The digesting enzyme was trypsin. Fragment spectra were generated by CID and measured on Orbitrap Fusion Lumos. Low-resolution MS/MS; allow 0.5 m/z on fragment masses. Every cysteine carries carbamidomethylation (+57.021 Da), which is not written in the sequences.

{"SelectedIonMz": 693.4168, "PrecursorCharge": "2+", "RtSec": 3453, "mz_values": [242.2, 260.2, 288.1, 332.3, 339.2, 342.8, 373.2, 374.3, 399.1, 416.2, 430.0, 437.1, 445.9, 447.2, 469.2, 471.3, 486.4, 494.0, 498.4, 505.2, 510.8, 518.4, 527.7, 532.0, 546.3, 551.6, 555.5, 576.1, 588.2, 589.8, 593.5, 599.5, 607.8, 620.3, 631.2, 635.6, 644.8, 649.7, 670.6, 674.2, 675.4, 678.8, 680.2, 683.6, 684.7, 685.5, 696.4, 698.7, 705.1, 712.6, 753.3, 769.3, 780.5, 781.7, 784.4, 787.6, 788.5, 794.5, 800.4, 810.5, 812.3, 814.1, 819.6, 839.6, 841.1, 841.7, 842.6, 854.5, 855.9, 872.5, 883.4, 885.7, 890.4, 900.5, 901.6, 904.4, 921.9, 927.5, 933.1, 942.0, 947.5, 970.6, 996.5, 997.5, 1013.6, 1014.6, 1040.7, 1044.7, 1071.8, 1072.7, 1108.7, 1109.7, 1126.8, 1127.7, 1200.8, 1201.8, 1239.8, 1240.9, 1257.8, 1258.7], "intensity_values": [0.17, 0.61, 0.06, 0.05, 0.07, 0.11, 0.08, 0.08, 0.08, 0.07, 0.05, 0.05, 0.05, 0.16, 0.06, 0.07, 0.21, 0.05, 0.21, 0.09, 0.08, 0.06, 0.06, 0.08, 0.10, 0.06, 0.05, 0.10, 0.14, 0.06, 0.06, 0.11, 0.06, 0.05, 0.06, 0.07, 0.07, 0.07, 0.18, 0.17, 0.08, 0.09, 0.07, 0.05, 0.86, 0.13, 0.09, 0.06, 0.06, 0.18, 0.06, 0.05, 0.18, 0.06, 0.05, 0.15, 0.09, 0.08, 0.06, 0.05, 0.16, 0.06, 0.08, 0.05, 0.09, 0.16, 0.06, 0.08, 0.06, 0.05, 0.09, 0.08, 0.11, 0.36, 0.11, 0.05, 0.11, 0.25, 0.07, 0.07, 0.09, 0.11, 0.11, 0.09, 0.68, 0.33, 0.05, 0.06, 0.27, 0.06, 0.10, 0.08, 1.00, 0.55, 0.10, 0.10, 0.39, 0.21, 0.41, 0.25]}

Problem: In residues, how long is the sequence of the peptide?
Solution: Residues: 12.

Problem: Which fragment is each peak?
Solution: y2 (260.2), b4 (416.2), y4 (486.4), y5 (599.5), p-H2O(2+) (684.7), y6 (712.6), b7 (787.6), b7 iso1 (788.5), y7 (841.7), y7 iso1 (842.6), a8 (872.5), b8 (900.5), b8 iso1 (901.6), y8 (970.6), b9 (1013.6), b9 iso1 (1014.6), y9 (1071.8), y9 iso1 (1072.7), b10-H2O (1108.7), b10 (1126.8), b10 iso1 (1127.7), y10 (1200.8), b11 (1239.8), b11 iso1 (1240.9), y11 (1257.8), y11 iso1 (1258.7)

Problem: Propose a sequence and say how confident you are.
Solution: KGETEELLLILK
Certainty: 99%
Alternatives: -

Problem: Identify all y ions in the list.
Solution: y2, y4, y5, y6, y7, y8, y9, y10 and y11.